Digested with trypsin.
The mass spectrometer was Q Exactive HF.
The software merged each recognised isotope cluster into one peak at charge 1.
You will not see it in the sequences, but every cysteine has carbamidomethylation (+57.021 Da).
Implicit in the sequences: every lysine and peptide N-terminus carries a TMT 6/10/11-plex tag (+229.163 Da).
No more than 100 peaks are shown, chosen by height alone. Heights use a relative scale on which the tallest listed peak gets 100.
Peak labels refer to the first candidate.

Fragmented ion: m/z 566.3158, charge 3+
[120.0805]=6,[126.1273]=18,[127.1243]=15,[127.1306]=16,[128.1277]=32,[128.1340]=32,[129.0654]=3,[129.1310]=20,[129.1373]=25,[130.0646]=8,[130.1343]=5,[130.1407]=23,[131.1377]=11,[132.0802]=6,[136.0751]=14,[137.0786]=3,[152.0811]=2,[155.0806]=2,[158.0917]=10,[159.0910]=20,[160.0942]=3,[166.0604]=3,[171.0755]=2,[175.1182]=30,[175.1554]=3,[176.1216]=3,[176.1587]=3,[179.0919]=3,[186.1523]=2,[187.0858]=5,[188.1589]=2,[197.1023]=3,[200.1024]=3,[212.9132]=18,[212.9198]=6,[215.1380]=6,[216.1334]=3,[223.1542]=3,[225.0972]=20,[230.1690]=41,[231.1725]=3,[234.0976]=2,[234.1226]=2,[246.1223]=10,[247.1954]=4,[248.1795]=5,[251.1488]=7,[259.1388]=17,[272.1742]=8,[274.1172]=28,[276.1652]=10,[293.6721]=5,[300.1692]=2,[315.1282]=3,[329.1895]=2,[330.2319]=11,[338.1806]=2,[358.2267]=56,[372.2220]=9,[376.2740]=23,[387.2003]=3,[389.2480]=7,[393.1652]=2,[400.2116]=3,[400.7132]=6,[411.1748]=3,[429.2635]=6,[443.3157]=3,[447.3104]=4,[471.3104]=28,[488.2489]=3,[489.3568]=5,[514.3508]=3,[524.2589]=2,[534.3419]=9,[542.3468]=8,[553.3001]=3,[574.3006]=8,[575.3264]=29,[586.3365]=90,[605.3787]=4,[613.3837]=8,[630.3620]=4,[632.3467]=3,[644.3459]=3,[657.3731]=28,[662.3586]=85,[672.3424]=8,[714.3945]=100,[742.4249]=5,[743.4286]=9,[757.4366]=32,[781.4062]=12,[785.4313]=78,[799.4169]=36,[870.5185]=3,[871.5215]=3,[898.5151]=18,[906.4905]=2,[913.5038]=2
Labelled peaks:
m/z 126.13: reporter ion
m/z 127.12: reporter ion
m/z 127.13: reporter ion
m/z 128.13: reporter ion
m/z 128.13: reporter ion
m/z 129.07: internal AG
m/z 129.13: reporter ion
m/z 129.14: reporter ion
m/z 130.13: reporter ion
m/z 130.14: reporter ion
m/z 131.14: reporter ion
m/z 158.09: y1-NH3
m/z 159.09: W immonium
m/z 160.09: W immonium 13C
m/z 175.12: y1
m/z 176.12: y1 13C
m/z 197.10: internal HS-CO
m/z 200.10: internal AGA
m/z 215.14: internal LT
m/z 223.15: internal LH-CO
m/z 225.10: internal HS
m/z 230.17: intact tag
m/z 231.17: intact tag 13C
m/z 246.12: internal SW-CO
m/z 251.15: internal LH
m/z 259.14: y2-NH3
m/z 272.17: internal WL-CO
m/z 274.12: internal SW
m/z 276.17: y2
m/z 300.17: internal WL
m/z 315.13: internal DAGA
m/z 330.23: a1
m/z 338.18: internal LHS
m/z 358.23: b1
m/z 372.22: y3-NH3
m/z 387.20: internal SWL
m/z 389.25: y3
m/z 393.17: internal HSW-H2O
m/z 400.21: y6++
m/z 411.17: internal HSW
m/z 443.32: a2
m/z 471.31: b2
m/z 488.25: internal SWLT
m/z 524.26: internal LHSW
m/z 575.33: y4
m/z 586.34: b3
m/z 644.35: y5-H2O
m/z 657.37: b4
m/z 662.36: y5
m/z 714.39: b5
m/z 757.44: a6
m/z 781.41: y6-H2O
m/z 785.43: b6
m/z 799.42: y6
m/z 870.52: a7
m/z 871.52: a7 13C
m/z 898.52: b7
Likeliest peptide: QLDAGALHSWLTR
Est. probability: 99%
Could also be: none
Monoisotopic mass: 1695.9259 Da